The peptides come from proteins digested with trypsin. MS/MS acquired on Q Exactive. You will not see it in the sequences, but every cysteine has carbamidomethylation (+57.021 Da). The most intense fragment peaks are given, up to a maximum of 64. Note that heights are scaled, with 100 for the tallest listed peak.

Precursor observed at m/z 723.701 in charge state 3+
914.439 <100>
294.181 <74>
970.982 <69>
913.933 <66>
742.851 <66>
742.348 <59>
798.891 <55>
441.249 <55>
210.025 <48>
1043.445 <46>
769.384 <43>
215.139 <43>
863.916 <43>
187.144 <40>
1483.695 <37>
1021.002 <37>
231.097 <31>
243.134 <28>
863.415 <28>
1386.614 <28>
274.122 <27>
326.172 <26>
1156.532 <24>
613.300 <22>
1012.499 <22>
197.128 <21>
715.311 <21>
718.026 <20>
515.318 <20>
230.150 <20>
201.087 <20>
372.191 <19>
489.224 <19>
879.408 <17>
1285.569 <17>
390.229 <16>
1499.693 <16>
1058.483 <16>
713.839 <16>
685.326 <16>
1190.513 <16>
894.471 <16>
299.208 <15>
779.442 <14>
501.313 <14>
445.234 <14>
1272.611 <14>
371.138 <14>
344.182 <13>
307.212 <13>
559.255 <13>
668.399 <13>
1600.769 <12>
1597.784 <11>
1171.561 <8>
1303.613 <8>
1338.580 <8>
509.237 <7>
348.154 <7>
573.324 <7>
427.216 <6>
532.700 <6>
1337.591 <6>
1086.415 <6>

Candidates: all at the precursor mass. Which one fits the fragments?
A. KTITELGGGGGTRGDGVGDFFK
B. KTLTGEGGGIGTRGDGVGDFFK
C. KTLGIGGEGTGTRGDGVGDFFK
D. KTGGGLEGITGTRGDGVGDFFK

KTITELGGGGGTRGDGVGDFFK, candidate A. Tally of matched b and y ions: 14 for A, 10 for B, 7 for C and 6 for D.

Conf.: 99%
Peak identities:
m/z 230.150: b2
m/z 294.181: y2
m/z 326.172: int(ITE-H2O)
m/z 344.182: int(ITE)
m/z 441.249: y3
m/z 573.324: b5
m/z 613.300: y5
m/z 668.399: b6-H2O
m/z 685.326: y14^2+
m/z 713.839: y15^2+
m/z 718.026: p-NH3^3+
m/z 742.348: y16^2+
m/z 742.851: y16^2+ isotope
m/z 769.384: y7
m/z 798.891: y17^2+
m/z 863.415: y18^2+
m/z 863.916: y18^2+ isotope
m/z 913.933: y19^2+
m/z 914.439: y19^2+ isotope
m/z 1012.499: y21-NH3^2+
m/z 1021.002: y21^2+
m/z 1483.695: y16